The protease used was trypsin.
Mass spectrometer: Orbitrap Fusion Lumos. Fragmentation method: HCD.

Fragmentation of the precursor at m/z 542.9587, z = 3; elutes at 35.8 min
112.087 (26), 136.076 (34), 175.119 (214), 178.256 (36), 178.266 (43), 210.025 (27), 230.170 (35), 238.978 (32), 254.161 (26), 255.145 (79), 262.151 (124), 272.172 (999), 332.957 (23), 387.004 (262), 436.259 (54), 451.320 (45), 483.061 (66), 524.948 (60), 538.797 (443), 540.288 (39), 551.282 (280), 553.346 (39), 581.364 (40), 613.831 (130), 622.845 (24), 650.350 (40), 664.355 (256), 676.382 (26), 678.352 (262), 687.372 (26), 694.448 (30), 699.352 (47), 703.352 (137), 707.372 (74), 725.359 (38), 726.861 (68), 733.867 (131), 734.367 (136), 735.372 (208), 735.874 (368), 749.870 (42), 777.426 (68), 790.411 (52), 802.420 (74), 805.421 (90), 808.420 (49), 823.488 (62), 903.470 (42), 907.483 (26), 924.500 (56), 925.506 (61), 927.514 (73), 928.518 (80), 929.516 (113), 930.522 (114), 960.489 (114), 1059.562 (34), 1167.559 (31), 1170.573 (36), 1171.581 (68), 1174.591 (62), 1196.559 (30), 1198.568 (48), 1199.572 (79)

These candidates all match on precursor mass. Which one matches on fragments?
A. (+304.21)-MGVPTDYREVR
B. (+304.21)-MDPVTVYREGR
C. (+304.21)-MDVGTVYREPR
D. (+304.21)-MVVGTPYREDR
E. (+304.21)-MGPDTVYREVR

The answer is C.

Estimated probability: 99%
Annotation: 272.17 y2 | 538.80 y9^2 | 551.28 b2 | 678.35 b9^2 | 175.12 y1 | 703.35 y5-NH3 | 613.83 b8^2 | 960.49 y8-NH3 | 255.15 y2-NH3 | 802.42 y6-NH3 | 707.37 b4 | 1174.59 y10-NH3 | 436.26 b1 | 790.41 b5-H2O | 808.42 b5 | 903.47 y7-NH3 | 650.35 b3 | 540.29 y4-NH3 | 1059.56 y9-NH3 | 136.08 imm Y | 112.09 imm R-NH3 | 907.48 b6 | 254.16 y2-H2O